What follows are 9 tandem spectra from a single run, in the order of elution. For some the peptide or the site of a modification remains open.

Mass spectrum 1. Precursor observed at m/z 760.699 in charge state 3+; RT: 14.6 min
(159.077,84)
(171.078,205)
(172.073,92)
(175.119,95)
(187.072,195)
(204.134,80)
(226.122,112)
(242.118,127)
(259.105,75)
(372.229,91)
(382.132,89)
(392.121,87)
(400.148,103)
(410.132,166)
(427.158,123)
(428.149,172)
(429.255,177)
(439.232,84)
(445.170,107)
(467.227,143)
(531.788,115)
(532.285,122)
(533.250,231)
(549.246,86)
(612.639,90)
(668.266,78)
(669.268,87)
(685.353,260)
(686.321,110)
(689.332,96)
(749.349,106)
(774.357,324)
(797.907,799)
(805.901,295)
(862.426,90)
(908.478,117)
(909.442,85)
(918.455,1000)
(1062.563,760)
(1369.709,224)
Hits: {"GENGSP[Oxidation]GAPGAP[Oxidation]GHP[Oxidation]GPP[Oxidation]GPVGPAGK": "speculative, 15%", "GENGSP[Oxidation]GAPGAP[Oxidation]GHPGP[Oxidation]P[Oxidation]GPVGPAGK": "speculative, 10%", "GENGSP[Oxidation]GAPGAP[Oxidation]GHPGPP[Oxidation]GP[Oxidation]VGPAGK": "speculative, 10%", "something else": "fair, 65%"}
The doubt is over which residue is modified.
Peak identities, assuming the first: 159.08 -> a2 | 171.08 -> internal P[Oxidation]G | 172.07 -> internal NG | 187.07 -> b2 | 204.13 -> y2 | 226.12 -> internal GAP | 259.11 -> internal NGS | 372.23 -> y4 | 427.16 -> b5-H2O | 428.15 -> b5-NH3 | 429.26 -> y5 | 445.17 -> b5 | 467.23 -> internal P[Oxidation]GAPGA | 531.79 -> y12²⁺ | 532.29 -> y12²⁺ iso1 | 533.25 -> internal PGAP[Oxidation]GH | 668.27 -> b8-H2O | 685.35 -> y15²⁺ | 797.91 -> y18²⁺ | 918.46 -> y21²⁺ | 1062.56 -> y12 | 1369.71 -> y15

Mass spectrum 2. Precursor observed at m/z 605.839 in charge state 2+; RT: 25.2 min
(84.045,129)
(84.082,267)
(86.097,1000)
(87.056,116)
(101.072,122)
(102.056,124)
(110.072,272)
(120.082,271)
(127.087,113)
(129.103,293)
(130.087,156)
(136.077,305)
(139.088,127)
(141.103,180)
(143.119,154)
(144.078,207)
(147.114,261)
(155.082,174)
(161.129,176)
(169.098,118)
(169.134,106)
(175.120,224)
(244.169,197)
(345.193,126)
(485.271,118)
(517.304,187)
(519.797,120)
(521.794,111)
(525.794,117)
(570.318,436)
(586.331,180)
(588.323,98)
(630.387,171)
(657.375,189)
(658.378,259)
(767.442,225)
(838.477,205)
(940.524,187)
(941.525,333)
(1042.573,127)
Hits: no reliable match

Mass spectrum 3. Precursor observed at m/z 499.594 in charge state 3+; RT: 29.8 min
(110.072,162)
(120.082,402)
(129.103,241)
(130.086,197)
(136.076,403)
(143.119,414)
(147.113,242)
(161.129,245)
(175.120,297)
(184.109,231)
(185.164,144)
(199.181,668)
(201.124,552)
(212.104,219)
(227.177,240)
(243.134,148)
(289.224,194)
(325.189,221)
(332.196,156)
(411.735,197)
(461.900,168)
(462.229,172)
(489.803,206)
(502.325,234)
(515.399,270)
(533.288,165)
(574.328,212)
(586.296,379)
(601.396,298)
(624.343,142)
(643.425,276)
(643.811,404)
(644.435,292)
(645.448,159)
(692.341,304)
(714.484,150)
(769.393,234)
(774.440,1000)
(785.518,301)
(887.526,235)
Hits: {"LPDGYEFK[Methyl]FPNR": "good, 85%", "something else": "speculative, 15%"}
Modifications: methylation on K8 | Intensity explained: 23% | Bond coverage: 6 of 11 | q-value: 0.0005
Peak identities: 120.08 -> imm(F) | 136.08 -> imm(Y) | 175.12 -> y1 | 411.74 -> y6²⁺ | 533.29 -> y4 | 586.30 -> y9²⁺ | 643.81 -> y10²⁺ | 692.34 -> y11²⁺

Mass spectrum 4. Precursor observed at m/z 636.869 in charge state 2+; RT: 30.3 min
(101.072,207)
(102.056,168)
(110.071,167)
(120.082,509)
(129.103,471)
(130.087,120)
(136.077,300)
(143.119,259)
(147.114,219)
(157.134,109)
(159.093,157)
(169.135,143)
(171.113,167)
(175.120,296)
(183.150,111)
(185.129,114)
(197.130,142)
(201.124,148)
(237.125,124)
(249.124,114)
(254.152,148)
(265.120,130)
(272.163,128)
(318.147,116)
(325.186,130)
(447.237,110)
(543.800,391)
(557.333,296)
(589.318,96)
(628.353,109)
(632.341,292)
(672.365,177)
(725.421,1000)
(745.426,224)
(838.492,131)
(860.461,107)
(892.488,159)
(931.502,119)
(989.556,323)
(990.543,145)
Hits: {"VATYLPAPE[Methyl]GLK": "good, 85%", "something else": "speculative, 15%"}
Modifications: methylation on E9 | Intensity explained: 38% | Bond coverage: 5 of 11 | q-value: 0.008
Peak identities: 129.10 -> y1-H2O | 130.09 -> y1-NH3 | 136.08 -> imm(Y) | 143.12 -> a2 | 147.11 -> y1 | 171.11 -> b2 | 254.15 -> b3-H2O | 272.16 -> b3 | 557.33 -> y5 | 628.35 -> prec-NH3²⁺ | 725.42 -> y7

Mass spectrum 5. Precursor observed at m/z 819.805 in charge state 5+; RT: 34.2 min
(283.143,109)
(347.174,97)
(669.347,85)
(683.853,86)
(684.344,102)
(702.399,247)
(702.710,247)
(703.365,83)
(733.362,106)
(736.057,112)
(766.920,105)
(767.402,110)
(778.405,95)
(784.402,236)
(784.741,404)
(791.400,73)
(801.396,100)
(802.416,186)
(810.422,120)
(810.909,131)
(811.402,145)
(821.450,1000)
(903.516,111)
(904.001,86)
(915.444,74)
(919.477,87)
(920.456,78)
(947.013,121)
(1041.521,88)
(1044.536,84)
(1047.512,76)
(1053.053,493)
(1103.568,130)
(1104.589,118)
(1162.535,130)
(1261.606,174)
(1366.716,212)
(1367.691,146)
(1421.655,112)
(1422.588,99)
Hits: {"AFQYVETHGEVC[Carbamidomethyl]PANWTPDSPTIKPSPAASK[Methyl]EYFQK": "speculative, 25%", "AFQYVETHGEVC[Carbamidomethyl]PANWTPDSPTIKPSPAASKE[Methyl]YFQK": "speculative, 10%", "something else": "fair, 65%"}
The doubt is over which residue is modified.
Peak identities, assuming the first: 283.14 -> internal PAN | 347.17 -> b3 | 683.85 -> y12²⁺ | 736.06 -> y20³⁺ | 903.52 -> y16²⁺ | 947.01 -> y17²⁺ | 1044.54 -> y19-NH3²⁺ | 1053.05 -> y19²⁺ | 1103.57 -> y20²⁺ | 1162.54 -> b10 | 1261.61 -> b11 | 1366.72 -> y12

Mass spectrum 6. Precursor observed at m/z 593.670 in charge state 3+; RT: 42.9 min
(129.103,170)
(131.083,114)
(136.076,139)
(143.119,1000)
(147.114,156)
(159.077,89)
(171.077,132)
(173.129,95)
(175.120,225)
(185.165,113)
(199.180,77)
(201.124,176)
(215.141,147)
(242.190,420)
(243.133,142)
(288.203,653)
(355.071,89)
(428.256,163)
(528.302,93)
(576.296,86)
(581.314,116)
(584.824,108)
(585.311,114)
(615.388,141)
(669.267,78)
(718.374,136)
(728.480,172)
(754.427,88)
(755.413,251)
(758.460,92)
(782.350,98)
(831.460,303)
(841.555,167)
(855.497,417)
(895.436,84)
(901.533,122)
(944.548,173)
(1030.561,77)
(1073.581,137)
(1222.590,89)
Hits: {"[Carbamidomethyl]-IVTGGSDNHLILVDLR": "tentative, 40%", "something else": "tentative, 60%"}
Peak identities: 131.08 -> internal TG-CO | 143.12 -> a1 | 159.08 -> internal TG | 173.13 -> internal VT-CO | 175.12 -> y1 | 201.12 -> internal VT | 242.19 -> a2 | 288.20 -> y2 | 428.26 -> b4 | 615.39 -> y5 | 728.48 -> y6 | 755.41 -> y14²⁺ | 841.56 -> y7

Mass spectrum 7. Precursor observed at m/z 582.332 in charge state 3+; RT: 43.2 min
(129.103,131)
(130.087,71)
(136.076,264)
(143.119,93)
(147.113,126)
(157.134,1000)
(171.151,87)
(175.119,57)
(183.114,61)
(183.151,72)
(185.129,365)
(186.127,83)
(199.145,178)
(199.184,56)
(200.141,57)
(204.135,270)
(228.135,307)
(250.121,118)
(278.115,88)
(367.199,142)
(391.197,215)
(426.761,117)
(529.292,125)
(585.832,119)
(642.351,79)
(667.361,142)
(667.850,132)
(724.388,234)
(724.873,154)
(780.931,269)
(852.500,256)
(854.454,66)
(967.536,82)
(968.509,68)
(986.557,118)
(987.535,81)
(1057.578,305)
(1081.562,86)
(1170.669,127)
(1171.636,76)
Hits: {"AILNYIASK[Methyl]YNLYGK": "fair, 80%", "something else": "speculative, 20%"}
Peak identities: 129.10 -> y1-H2O | 130.09 -> y1-NH3 | 136.08 -> imm(Y) | 147.11 -> y1 | 157.13 -> a2 | 185.13 -> b2 | 200.14 -> internal LN-CO | 204.14 -> y2 | 228.14 -> internal LN | 250.12 -> internal NY-CO | 278.12 -> internal NY | 367.20 -> y3 | 391.20 -> internal LNY | 529.29 -> y9²⁺ | 585.83 -> y10²⁺ | 667.36 -> y11²⁺ | 724.39 -> y12²⁺ | 780.93 -> y13²⁺ | 968.51 -> y8-H2O | 1057.58 -> y9 | 1170.67 -> y10

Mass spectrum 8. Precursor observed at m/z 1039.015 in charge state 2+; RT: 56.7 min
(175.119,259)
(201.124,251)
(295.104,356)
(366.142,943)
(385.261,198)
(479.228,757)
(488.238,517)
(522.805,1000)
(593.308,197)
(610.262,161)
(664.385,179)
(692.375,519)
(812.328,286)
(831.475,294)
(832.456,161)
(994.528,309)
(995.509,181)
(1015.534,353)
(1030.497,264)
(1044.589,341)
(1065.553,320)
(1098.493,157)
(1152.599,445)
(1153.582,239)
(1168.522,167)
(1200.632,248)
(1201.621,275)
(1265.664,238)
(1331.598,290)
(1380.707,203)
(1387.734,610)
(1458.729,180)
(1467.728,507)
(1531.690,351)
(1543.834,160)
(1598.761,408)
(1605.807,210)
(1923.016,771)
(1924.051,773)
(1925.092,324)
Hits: {"[Formyl]-HEALMSDLSAYGSSIQALR": "good, 85%", "something else": "speculative, 15%"}
Modifications: formylation on the N-terminus | Intensity explained: 40% | Bond coverage: 11 of 18 | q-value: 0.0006
Peak identities: 175.12 -> y1 | 295.10 -> b2 | 366.14 -> b3 | 479.23 -> b4 | 610.26 -> b5 | 812.33 -> b7 | 831.48 -> y8 | 994.53 -> y9 | 1030.50 -> prec-NH3²⁺ | 1065.55 -> y10 | 1152.60 -> y11 | 1265.66 -> y12 | 1380.71 -> y13 | 1467.73 -> y14 | 1598.76 -> y15

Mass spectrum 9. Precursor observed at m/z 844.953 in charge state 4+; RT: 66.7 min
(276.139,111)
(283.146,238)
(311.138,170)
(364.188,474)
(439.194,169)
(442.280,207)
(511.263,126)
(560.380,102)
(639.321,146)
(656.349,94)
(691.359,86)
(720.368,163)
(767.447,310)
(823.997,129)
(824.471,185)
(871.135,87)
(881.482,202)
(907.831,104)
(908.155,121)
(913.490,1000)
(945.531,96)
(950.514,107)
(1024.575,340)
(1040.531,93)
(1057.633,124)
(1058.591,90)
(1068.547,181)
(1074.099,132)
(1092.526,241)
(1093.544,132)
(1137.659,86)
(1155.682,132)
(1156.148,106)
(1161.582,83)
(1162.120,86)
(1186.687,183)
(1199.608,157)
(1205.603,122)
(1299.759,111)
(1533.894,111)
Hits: {"SIYFQPPSFYVSAQDLPHIENGGVAVLTGK[Methyl]K": "speculative, 35%", "something else": "fair, 65%"}
Peak identities: 276.14 -> internal FQ | 364.19 -> b3 | 511.26 -> b4 | 560.38 -> y5 | 639.32 -> b5 | 767.45 -> y15²⁺ | 824.00 -> y16²⁺ | 881.48 -> y17²⁺ | 913.49 -> y26³⁺ | 945.53 -> y18²⁺ | 1024.58 -> y20²⁺ | 1057.63 -> y11 | 1074.10 -> y21²⁺ | 1186.69 -> y12 | 1299.76 -> y13 | 1533.89 -> y15

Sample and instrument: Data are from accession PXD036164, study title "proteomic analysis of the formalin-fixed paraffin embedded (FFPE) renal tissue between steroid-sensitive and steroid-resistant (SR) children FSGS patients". Origin (species): Homo sapiens. The sample: material: kidney biopsy, formalin-fixed paraffin-embedded; clinical group: focal segmental glomerulosclerosis (children). Protease for the digest: trypsin. Fragmentation was carried out by HCD, with Q Exactive HF as the instrument.